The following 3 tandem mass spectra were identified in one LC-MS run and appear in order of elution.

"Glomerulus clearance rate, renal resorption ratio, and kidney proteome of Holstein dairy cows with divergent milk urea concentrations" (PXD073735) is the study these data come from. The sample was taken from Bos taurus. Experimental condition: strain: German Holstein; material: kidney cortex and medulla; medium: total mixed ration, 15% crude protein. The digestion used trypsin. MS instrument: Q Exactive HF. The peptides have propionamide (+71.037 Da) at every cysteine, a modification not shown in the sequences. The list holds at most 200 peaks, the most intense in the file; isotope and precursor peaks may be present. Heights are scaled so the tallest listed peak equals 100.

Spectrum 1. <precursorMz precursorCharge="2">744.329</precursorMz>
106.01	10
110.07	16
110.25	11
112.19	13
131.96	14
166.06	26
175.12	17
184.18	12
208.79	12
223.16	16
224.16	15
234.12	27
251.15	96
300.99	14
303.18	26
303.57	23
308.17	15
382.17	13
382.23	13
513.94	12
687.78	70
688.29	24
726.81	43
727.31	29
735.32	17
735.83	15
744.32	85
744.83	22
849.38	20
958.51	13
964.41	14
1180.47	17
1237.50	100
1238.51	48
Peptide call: LHGSEDQEAW(diox)QR
Chance of being right: 85%
Mods: dioxidation on W10; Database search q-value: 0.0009
Matched peaks:
1237.50 y10
251.15 b2
687.78 y11++
1238.51 y10 isotope
303.18 y2
688.29 y11++ isotope
849.38 y6
735.32 precursor-H2O++
1180.47 y9
175.12 y1
110.07 imm. H
223.16 a2
308.17 b3
964.41 y7

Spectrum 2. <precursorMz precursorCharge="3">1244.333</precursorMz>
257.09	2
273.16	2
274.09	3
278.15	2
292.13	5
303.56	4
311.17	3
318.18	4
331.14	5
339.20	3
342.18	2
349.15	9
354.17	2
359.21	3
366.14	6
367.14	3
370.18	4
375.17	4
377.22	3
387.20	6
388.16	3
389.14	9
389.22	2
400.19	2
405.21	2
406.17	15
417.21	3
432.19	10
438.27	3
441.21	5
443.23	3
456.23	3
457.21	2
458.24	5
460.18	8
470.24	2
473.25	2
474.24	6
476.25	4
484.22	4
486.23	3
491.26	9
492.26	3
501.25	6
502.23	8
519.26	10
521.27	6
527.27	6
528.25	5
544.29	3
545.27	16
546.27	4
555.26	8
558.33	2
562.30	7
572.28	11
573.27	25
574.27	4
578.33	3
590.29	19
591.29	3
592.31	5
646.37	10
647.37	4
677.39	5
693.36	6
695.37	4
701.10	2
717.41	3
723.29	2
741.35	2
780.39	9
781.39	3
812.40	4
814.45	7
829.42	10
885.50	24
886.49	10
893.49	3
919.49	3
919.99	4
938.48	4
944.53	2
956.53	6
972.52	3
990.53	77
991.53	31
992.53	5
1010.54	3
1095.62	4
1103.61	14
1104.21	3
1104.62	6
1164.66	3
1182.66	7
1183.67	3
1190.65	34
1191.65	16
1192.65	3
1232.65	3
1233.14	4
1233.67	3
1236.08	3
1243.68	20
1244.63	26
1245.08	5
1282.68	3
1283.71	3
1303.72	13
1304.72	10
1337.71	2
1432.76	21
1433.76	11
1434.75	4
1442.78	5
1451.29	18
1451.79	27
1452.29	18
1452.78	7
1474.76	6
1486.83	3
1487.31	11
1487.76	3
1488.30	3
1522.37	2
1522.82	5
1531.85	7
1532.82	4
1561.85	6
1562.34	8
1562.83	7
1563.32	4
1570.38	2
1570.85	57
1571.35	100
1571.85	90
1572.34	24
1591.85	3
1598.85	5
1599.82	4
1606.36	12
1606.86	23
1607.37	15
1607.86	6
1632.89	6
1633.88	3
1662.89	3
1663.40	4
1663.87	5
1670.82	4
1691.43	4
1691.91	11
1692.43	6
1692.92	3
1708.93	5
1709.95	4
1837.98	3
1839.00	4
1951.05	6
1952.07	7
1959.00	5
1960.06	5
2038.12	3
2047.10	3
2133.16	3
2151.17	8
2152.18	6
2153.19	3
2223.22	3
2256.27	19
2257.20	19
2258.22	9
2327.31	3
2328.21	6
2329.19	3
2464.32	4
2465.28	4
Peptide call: NSFGLAPAAPLQVHAPLSPTQTVEISLPLSTAGSVMK isolated at M+1
Chance of being right: 90%
Mods: none
Matched peaks:
1571.35 y31++ isotope
1571.85 y31++ 2nd isotope
990.53 y10
1570.85 y31++
1190.65 y12
991.53 y10 isotope
1451.79 y28++ isotope
573.27 b6-NH3
1572.34 y31++ 3rd isotope
1606.86 y32++ isotope
1432.76 y14
590.29 b6
1451.29 y28++
1452.29 y28++ 2nd isotope
1191.65 y12 isotope
1607.37 y32++ 2nd isotope
406.17 b4
1103.61 y11
1303.72 y13
1606.36 y32++
1433.76 y14 isotope
572.28 b6-H2O
886.49 b18++
519.26 b5
646.37 int(PLQVHA)
829.42 b9
1304.72 y13 isotope
780.39 y8
491.26 a5
389.14 b4-NH3
349.15 b3
502.23 b5-NH3
1562.34 y31-H2O++ isotope
1531.85 y15
1562.83 y31-H2O++ 2nd isotope
1104.62 y11 isotope
501.25 b5-H2O
1474.76 b15
1607.86 y32++ 3rd isotope
1561.85 y31-H2O++
1632.89 y16
693.36 y7
521.27 y5
592.31 y6
1442.78 y28-NH3++
331.14 b3-H2O
292.13 int(SFG)
2464.32 y24
574.27 b6-NH3 isotope
647.37 int(PLQVHA) isotope
812.40 b9-NH3
318.18 int(FGL)
1691.43 y34++
1663.40 y33++ isotope
339.20 int(PLQ)
1486.83 y29++
377.22 y3
972.52 y10-H2O
1633.88 y16 isotope
1192.65 y12 2nd isotope
1232.65 y24++
492.26 a5 isotope
311.17 int(APAA)
438.27 int(PLQV)
893.49 y9
388.16 b4-H2O
359.21 y3-H2O
1662.89 y33++
591.29 b6 isotope
1337.71 y26-NH3++
741.35 b8-NH3
405.21 int(SFGL)
389.22 int(FGLA)
278.15 y2

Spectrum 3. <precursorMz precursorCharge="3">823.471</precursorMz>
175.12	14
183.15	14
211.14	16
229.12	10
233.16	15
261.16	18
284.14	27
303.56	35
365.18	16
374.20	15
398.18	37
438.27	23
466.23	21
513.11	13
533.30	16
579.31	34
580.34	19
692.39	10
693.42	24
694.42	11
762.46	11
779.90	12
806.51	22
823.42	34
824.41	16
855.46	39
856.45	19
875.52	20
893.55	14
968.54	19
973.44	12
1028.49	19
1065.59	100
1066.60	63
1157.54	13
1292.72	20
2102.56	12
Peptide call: APVGIAALISPWNLPLYLLTW(diox)K
Chance of being right: 90%
Mods: dioxidation on W21; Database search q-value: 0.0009
Matched peaks:
1065.59 y8
1066.60 y8 isotope
855.46 y6
398.18 int(PWN)
579.31 y4
284.14 int(PW)
693.42 b8
438.27 b5
806.51 b9
466.23 y3
875.52 b10-H2O
1292.72 y10
968.54 y7
580.34 b7
533.30 y8++
211.14 int(LP)
365.18 y2
374.20 int(PLY)
893.55 b10
183.15 int(LP-CO)
779.90 y12-NH3++
694.42 b8 isotope
692.39 y5